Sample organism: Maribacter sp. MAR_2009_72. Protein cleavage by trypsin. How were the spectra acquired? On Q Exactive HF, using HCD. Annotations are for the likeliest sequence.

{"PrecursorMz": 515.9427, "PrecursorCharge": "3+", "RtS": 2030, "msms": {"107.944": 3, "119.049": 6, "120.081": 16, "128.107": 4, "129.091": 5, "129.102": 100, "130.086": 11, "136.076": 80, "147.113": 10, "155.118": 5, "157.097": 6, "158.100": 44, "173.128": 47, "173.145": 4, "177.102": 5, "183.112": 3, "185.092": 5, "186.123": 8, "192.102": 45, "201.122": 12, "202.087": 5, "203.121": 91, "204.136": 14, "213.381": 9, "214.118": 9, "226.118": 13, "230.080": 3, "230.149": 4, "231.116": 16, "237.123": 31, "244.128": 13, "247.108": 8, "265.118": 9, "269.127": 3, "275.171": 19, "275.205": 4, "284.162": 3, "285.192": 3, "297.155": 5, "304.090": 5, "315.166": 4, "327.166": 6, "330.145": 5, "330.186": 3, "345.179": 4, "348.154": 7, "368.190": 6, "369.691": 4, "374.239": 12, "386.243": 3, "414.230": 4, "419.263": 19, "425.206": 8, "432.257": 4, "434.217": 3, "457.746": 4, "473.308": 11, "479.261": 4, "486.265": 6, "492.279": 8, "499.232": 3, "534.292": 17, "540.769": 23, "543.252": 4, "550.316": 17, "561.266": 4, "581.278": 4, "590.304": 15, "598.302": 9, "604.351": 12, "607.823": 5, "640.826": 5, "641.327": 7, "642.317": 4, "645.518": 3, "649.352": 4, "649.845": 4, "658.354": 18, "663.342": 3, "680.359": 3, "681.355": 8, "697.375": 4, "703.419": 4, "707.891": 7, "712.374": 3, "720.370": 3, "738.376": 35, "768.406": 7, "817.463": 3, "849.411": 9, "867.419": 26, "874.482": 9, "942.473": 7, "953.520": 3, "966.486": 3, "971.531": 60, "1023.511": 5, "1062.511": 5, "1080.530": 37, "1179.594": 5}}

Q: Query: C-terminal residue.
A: It is lysine (K).

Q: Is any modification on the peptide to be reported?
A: No reportable modification.

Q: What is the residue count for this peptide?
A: Number of residues: 15.

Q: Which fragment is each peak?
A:
ion	m/z
y(1) +K	147.113
y(2) +G	204.136
y(3) +A	275.171
y(4) +V	374.239
y(5) +V	473.308
y(6) +M	604.351
y(7) +V	703.419
y(8) +N	817.463
y(9) +G	874.482
y(10) +P	971.531
y(10)^2	486.265
y(11)^2 +K	550.316
y(12)^2 +D	607.823
y(13)^2 +T	658.354
y(14)^2 +V	707.891
b(2) +MV	231.116
b(9)	942.473
y(1)-H2O	129.102
y(1)-NH3	130.086
y(2)-H2O	186.123
y(13)-H2O^2	649.352
y(13)-NH3^2	649.845
b(13)-NH3^2	663.342
a(2)	203.121
int. TDK-H2O	327.166
int. VMV	330.186
int. TDK	345.179
int. PGNV	368.190
int. PGNVM	499.232
int. PGNVMV	598.302

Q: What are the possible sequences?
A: MVTDKPGNVMVVAGK
Assignment confidence: 99%
Looks chimeric with: YTTVGGVEGFDGSKK (3+), giving b(2) 265.118, y(4) 419.263, y(5) 534.292, y(6) 681.355, y(7) 738.376, y(8) 867.419, y(9) 966.486, y(10) 1023.511, y(11) 1080.530, y(12) 1179.594